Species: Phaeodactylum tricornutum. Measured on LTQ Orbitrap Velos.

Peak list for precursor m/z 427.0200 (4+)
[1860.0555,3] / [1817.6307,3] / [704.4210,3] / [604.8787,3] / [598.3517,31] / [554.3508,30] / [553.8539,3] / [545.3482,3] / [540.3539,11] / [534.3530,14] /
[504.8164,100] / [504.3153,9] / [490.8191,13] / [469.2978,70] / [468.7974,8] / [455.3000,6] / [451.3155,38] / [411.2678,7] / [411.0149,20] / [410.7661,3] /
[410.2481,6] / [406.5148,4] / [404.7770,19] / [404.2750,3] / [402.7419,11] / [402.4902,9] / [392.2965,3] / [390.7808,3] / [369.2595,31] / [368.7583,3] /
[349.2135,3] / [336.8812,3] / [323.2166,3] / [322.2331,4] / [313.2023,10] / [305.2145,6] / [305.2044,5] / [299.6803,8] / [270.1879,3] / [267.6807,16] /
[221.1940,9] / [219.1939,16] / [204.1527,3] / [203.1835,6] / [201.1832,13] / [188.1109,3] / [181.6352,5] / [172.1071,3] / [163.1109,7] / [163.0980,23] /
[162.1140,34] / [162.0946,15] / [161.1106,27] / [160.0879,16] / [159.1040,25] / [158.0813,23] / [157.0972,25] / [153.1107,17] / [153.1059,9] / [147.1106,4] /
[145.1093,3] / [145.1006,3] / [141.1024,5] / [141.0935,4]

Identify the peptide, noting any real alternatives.
[iTRAQ8plex]-K[iTRAQ8plex]AEAVM[Oxidation]K[iTRAQ8plex]
Estimated confidence: high

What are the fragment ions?
267.6807: y2-CH4SO++, 299.6803: y2++, 305.2145: cleaved tag, 349.2135: y3++, 369.2595: b1++, 404.7770: b2++, 411.0149: precursor-CH4SO++++, 411.2678: precursor-CH4SO++++ 13C, 451.3155: y1, 469.2978: b3++, 504.8164: b4++, 534.3530: y2-CH4SO, 545.3482: b5-H2O++, 554.3508: b5++, 598.3517: y2

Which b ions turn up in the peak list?
b1, b2, b3, b4 and b5.

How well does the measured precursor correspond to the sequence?
Using the theoretical m/z of 427.0166, one obtains an error of +8.0 ppm.

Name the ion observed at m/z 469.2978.
m/z 469.2978 represents b3++, namely the first 3 residues (KAE), charge 2+.

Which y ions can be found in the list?
y1, y2 and y3.